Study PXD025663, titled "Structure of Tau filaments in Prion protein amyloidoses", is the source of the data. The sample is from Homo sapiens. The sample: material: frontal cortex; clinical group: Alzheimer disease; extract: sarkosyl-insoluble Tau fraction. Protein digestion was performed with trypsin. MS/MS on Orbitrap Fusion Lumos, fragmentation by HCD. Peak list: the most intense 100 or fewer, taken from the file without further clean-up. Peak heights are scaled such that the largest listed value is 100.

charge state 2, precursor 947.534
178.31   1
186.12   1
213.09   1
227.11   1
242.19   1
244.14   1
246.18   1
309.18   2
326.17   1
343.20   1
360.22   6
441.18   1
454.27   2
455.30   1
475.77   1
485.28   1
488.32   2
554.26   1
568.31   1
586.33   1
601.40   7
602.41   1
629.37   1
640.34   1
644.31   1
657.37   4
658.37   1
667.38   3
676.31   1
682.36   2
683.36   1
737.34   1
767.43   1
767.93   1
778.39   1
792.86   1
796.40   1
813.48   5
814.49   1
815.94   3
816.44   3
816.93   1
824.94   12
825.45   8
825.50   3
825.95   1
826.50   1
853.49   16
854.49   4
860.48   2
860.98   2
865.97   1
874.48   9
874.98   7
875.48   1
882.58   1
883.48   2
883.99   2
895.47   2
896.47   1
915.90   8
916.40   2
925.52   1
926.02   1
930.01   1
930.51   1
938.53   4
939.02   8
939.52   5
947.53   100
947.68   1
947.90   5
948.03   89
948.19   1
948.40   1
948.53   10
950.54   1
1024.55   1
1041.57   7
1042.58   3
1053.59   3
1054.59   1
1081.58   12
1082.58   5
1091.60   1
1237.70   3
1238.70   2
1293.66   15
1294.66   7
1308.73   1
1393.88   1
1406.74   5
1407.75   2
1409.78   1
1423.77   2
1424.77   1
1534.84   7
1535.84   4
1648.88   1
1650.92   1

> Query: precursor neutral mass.
The m/z less the proton mass (1.00728), all multiplied by 2, is 1893.053 Da.

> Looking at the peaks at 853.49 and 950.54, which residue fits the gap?
The gap amounts to 97.05; the matching residue is proline (P) at residue mass 97.05.

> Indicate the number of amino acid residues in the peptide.
A total of 17 residues.

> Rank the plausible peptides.
SRLQTAPVPMPDLKNVK (very strong, 99%)

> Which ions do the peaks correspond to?
213.09 = internal PD | 227.11 = b2-NH3+ | 242.19 = internal LK | 244.14 = b2+ | 246.18 = y2+ | 326.17 = internal PDL | 343.20 = y3-NH3+ | 360.22 = y3+ | 441.18 = internal PMPD | 454.27 = internal PDLK | 455.30 = internal LKNV | 475.77 = b9++ | 485.28 = b4+ | 488.32 = y4+ | 554.26 = internal PMPDL | 568.31 = internal PDLKN | 586.33 = b5+ | 601.40 = y5+ | 602.41 = y5+ isotope | 629.37 = a6+ | 640.34 = b6-NH3+ | 657.37 = b6+ | 658.37 = b6+ isotope | 667.38 = internal PDLKNV | 682.36 = internal PMPDLK | 683.36 = internal PMPDLK isotope | 813.48 = y7+ | 814.49 = y7+ isotope | 815.94 = b15-H2O++ | 816.44 = b15-NH3++ | 816.93 = b15-NH3++ isotope | 824.94 = b15++ | 825.45 = b15++ isotope | 825.50 = a8+ | 825.95 = b15++ 2nd isotope | 826.50 = a8+ isotope | 853.49 = b8+ | 854.49 = b8+ isotope | 865.97 = b16-NH3++ | 874.48 = b16++ | 874.98 = b16++ isotope | 875.48 = b16++ 2nd isotope | 938.53 = precursor-H2O++ | 939.02 = precursor-NH3++ | 939.52 = precursor-NH3++ isotope | 947.53 = precursor++ | 948.03 = precursor++ isotope | 948.53 = precursor++ 2nd isotope | 950.54 = b9+ | 1024.55 = y9-NH3+ | 1041.57 = y9+ | 1042.58 = y9+ isotope | 1053.59 = a10+ | 1054.59 = a10+ isotope | 1081.58 = b10+ | 1082.58 = b10+ isotope | 1237.70 = y11+ | 1238.70 = y11+ isotope | 1293.66 = b12+ | 1294.66 = b12+ isotope | 1308.73 = y12+ | 1406.74 = b13+ | 1407.75 = b13+ isotope | 1409.78 = y13+ | 1534.84 = b14+ | 1535.84 = b14+ isotope | 1648.88 = b15+ | 1650.92 = y15+

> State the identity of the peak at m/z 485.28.
Peak at m/z 485.28, assigned b4+: the first 4 residues (SRLQ), charge 1+.

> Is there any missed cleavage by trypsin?
2 found, after R2 and K14.